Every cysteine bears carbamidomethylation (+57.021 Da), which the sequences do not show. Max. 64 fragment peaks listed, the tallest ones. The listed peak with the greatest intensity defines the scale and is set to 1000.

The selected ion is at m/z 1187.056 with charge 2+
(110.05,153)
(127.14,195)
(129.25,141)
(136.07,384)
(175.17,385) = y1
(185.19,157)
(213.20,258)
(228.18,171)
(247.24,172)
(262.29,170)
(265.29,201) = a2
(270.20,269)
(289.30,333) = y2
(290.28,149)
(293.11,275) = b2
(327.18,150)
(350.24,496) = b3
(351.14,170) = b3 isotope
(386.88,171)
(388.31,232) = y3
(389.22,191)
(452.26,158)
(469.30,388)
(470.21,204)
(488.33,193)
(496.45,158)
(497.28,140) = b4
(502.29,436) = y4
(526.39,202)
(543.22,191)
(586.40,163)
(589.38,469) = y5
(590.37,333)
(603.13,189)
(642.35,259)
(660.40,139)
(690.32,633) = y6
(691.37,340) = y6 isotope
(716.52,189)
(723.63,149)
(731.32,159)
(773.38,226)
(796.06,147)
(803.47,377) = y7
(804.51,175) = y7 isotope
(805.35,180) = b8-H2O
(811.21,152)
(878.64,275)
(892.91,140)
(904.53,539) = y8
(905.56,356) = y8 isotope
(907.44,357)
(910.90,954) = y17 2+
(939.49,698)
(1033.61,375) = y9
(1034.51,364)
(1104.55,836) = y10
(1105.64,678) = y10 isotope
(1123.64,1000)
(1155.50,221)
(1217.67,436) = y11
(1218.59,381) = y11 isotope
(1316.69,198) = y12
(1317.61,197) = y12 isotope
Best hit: YEGFGPN[+0.9840]GSM[+15.9949]VIAETLTSNVNR, highly likely, 85%
Elemental formula: C101H157N27O37S | Calculated monoisotopic mass: 2372.0954 Da | Backbone bonds with an ion: 16 of 21 | Stretches of unproven order: Y1-E2, P6-M10

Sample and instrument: The sample was prepared from Salmonella phage SPN3US. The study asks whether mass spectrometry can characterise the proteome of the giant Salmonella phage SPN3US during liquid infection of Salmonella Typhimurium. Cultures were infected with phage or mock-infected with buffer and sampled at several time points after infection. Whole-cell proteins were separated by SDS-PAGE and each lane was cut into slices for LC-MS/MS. Sample conditions: material: cells; medium: M9CA medium with glucose. Cleavage enzyme: trypsin. Spectrometer: Orbitrap Fusion Lumos. Expect fragment mass errors of up to 0.5 m/z.